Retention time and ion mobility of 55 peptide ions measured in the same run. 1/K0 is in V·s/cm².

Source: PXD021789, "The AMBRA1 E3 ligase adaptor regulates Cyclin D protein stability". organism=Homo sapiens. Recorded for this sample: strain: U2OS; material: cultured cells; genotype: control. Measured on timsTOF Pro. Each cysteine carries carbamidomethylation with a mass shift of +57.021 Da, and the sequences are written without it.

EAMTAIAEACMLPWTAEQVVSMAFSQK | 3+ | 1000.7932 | 43.7 min | 1.080
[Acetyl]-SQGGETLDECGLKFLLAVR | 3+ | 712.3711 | 39.2 min | 0.942
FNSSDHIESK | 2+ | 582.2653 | 1.4 min | 0.901
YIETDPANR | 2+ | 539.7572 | 6.6 min | 0.869
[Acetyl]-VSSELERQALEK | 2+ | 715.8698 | 17.1 min | 0.990
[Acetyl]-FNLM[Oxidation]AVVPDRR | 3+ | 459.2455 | 19.9 min | 0.862
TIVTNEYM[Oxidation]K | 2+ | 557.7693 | 8.3 min | 0.888
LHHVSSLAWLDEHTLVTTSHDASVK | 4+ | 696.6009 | 20.2 min | 0.956
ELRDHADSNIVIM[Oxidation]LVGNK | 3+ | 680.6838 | 20.9 min | 0.883
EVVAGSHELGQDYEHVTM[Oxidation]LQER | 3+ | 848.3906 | 17.4 min | 1.047
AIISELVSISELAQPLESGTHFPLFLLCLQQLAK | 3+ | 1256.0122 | 46.9 min | 1.231
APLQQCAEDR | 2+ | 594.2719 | 5.1 min | 0.908
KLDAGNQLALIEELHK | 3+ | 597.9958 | 21.9 min | 0.900
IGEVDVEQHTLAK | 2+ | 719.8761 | 12.7 min | 1.022
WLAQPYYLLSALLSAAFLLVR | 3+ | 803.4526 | 47.3 min | 1.096
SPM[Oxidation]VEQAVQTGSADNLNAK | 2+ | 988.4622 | 13.3 min | 1.158
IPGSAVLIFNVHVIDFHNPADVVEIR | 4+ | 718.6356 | 34.4 min | 0.960
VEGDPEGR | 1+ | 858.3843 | 5.8 min | 1.235
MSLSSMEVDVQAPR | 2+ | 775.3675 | 21.3 min | 1.034
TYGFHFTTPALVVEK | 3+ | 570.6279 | 24.4 min | 0.856
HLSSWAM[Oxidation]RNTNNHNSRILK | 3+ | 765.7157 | 20.6 min | 0.911
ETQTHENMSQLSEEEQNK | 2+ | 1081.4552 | 8.5 min | 1.197
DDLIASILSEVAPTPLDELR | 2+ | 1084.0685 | 43.0 min | 1.223
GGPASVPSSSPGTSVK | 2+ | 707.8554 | 9.1 min | 0.977
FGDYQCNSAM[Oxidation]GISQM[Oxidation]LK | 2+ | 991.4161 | 17.0 min | 1.140
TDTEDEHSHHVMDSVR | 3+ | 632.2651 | 5.2 min | 0.887
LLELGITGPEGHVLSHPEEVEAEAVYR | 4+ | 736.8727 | 25.0 min | 0.989
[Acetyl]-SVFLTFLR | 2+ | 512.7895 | 29.7 min | 0.858
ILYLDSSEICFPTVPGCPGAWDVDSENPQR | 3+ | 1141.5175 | 33.5 min | 1.092
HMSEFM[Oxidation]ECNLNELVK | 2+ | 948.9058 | 19.8 min | 1.128
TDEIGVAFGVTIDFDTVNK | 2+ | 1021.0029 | 47.5 min | 1.173
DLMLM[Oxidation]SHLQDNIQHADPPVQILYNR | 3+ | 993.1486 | 28.7 min | 1.088
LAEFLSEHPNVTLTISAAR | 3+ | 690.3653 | 24.9 min | 0.904
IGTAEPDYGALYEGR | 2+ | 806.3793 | 18.1 min | 1.051
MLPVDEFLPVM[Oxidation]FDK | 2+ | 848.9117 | 33.2 min | 1.081
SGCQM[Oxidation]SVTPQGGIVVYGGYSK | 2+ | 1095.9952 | 18.3 min | 1.200
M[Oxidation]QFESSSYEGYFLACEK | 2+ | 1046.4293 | 22.6 min | 1.191
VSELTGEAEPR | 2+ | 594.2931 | 8.6 min | 0.922
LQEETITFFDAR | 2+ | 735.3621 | 23.2 min | 1.007
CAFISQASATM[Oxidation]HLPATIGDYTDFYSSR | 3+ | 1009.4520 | 26.8 min | 1.071
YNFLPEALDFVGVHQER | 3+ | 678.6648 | 31.0 min | 0.948
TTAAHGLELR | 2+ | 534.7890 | 8.1 min | 0.907
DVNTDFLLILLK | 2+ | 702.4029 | 39.9 min | 1.008
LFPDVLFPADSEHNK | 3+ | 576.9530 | 25.0 min | 0.906
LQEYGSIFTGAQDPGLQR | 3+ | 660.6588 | 31.1 min | 0.967
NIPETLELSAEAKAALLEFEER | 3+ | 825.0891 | 21.3 min | 0.968
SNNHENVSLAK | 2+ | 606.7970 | 1.5 min | 0.914
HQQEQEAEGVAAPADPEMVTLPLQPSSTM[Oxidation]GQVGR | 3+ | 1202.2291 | 23.5 min | 1.107
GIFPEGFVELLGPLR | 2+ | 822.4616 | 39.4 min | 1.064
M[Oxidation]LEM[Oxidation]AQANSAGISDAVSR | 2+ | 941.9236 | 13.5 min | 1.130
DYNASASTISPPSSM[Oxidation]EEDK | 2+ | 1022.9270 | 12.7 min | 1.164
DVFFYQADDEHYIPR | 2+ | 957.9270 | 22.7 min | 1.182
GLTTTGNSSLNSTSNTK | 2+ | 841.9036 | 7.9 min | 1.065
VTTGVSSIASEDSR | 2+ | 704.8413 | 10.8 min | 0.976
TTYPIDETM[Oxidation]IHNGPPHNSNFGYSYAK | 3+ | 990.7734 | 18.1 min | 1.110